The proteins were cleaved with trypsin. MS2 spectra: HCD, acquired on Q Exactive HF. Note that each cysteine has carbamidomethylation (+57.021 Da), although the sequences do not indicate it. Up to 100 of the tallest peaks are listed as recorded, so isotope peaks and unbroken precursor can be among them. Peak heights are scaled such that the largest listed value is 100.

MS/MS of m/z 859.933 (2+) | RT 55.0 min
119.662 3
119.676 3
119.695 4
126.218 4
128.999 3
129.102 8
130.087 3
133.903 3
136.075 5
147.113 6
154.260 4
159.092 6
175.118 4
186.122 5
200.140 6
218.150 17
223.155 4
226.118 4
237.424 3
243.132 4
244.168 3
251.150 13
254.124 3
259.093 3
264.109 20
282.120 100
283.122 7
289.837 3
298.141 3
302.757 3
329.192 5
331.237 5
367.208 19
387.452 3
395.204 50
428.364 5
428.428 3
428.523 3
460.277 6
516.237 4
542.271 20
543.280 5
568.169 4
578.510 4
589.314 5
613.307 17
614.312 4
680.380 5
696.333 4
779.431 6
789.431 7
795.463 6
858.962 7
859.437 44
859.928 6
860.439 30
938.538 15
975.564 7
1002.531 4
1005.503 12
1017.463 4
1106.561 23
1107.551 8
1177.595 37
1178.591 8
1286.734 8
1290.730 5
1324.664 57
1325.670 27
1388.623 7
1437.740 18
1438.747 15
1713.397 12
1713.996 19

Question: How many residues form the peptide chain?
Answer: A total of 16 residues.

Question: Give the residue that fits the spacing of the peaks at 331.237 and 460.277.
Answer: Gap of 129.040 observed, consistent with residue mass 129.043 for glutamate (E).

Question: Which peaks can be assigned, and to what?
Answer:
* 147.11 = y1
* 218.15 = y2
* 331.24 = y3
* 460.28 = y4
* 589.31 = y5
* 789.43 = y7
* 1005.50 = y9
* 1106.56 = y10
* 1177.60 = y11
* 1324.66 = y12
* 1437.74 = y13
* 282.12 = b3
* 395.20 = b4
* 542.27 = b5
* 613.31 = b6
* 1017.46 = b10
* 1388.62 = b13
* 129.10 = y1-18
* 130.09 = y1-17
* 200.14 = y2-18
* 264.11 = b3-18
* 254.12 = a3
* 367.21 = a4
* 223.16 = internal HL-28
* 243.13 = internal IE
* 251.15 = internal HL
* 259.09 = internal EE
* 283.12 = b3 isotope
* 614.31 = b6 isotope
* 1178.59 = y11 isotope
* 1325.67 = y12 isotope
* 1438.75 = y13 isotope

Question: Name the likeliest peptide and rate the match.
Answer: SGHLFATSESIEEIAK - 99%